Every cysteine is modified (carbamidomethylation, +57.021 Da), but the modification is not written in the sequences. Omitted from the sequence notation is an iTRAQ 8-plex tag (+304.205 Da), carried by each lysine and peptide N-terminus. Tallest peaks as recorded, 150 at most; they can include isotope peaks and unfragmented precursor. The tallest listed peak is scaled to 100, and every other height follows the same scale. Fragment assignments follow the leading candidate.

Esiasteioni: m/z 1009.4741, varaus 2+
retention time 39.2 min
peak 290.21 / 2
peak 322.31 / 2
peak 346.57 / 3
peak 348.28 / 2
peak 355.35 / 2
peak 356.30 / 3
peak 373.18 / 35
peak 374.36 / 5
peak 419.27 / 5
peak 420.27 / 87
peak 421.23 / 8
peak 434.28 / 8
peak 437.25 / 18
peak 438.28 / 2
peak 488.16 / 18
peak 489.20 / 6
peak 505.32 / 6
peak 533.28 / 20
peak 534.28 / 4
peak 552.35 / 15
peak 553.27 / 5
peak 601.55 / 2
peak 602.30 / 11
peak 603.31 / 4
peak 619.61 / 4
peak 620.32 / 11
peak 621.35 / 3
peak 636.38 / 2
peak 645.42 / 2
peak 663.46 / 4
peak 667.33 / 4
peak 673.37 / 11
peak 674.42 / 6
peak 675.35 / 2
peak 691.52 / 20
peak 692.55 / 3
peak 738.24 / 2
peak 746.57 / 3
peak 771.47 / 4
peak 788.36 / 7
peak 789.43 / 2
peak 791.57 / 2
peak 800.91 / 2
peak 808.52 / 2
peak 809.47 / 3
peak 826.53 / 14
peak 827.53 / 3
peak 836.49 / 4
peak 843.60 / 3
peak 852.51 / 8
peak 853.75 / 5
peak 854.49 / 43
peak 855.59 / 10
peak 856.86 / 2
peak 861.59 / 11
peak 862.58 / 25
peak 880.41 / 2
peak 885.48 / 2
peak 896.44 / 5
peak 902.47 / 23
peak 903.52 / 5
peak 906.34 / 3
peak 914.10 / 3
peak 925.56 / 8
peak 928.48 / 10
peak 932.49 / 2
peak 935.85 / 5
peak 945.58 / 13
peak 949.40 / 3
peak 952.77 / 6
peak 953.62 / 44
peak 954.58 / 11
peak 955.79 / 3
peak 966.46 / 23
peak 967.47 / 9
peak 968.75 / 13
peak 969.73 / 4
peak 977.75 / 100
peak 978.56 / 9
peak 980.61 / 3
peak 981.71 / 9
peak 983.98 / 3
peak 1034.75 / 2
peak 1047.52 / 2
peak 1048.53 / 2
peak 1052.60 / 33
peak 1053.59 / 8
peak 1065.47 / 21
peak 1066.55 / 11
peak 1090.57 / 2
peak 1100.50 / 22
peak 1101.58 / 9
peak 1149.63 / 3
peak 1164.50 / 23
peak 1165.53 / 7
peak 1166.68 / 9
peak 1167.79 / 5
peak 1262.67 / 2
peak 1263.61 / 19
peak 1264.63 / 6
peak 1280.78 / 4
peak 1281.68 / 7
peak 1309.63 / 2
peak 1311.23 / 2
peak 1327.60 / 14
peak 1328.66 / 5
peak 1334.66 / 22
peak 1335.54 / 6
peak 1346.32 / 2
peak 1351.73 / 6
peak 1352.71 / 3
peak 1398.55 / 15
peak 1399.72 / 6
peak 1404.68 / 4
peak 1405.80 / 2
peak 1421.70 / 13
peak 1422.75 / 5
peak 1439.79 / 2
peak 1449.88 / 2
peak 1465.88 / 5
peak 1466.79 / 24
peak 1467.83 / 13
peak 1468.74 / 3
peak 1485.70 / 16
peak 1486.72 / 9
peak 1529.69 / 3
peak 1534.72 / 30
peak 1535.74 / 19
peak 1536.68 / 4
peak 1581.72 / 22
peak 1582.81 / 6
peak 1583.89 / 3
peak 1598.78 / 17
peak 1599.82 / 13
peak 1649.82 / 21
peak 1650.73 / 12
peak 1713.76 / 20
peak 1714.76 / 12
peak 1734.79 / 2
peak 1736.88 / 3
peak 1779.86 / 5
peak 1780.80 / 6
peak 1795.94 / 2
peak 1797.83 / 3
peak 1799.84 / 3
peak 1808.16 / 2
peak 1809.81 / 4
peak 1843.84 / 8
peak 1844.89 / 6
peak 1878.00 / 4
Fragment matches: 290.21 = y2, 437.25 = y3, 552.35 = y4, 667.33 = y5, 738.24 = y6, 966.46 = y8, 1065.47 = y9, 1164.50 = y10, 1327.60 = y11, 1398.55 = y12, 1485.70 = y13, 1598.78 = y14, 420.27 = b1, 620.32 = b3, 691.52 = b4, 854.49 = b5, 953.62 = b6, 1052.60 = b7, 1166.68 = b8, 1280.78 = b9, 1351.73 = b10, 1466.79 = b11, 1843.84 = b14, 419.27 = y3-H2O, 949.40 = y8-NH3, 1047.52 = y9-H2O, 1309.63 = y11-H2O, 602.30 = b3-H2O, 673.37 = b4-H2O, 836.49 = b5-H2O, 1149.63 = b8-NH3, 1262.67 = b9-H2O, 1263.61 = b9-NH3, 1334.66 = b10-NH3, 505.32 = a2, 663.46 = a4, 826.53 = a5, 925.56 = a6, 533.28 = b2 or y9++, 1581.72 = b12 or y14-NH3, 421.23 = b1 isotope, 438.28 = y3 isotope, 553.27 = y4 isotope, 603.31 = b3-H2O isotope, 621.35 = b3 isotope, 692.55 = b4 isotope, 855.59 = b5 isotope, 954.58 = b6 isotope, 967.47 = y8 isotope, 1053.59 = b7 isotope, 1066.55 = y9 isotope, 1165.53 = y10 isotope, 1167.79 = b8 isotope, 1264.63 = b9-NH3 isotope, 1328.66 = y11 isotope, 1335.54 = b10-NH3 isotope, 1352.71 = b10 isotope, 1399.72 = y12 isotope, 1467.83 = b11 isotope, 1486.72 = y13 isotope, 1599.82 = y14 isotope, 1844.89 = b14 isotope
Suggested sequence: DLSAYVVNNADDM[Oxidation]DR
Match probability: 99%
Calculated monoisotopic mass: 2016.9365 Da
Matched intensity: 54%
Bond coverage: 14 of 14
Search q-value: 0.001
Measured neutral mass: 2016.934 Da

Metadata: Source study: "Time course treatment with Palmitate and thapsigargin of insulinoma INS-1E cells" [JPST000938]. The sample is from Rattus rattus. The sample: material: INS-1E insulinoma cells; strain: INS-1E. Enzyme used for proteolysis: trypsin. Peptides were fragmented with CID and the spectra were recorded on LTQ Orbitrap Velos. Fragment masses are of low resolution, good to about 0.5 m/z.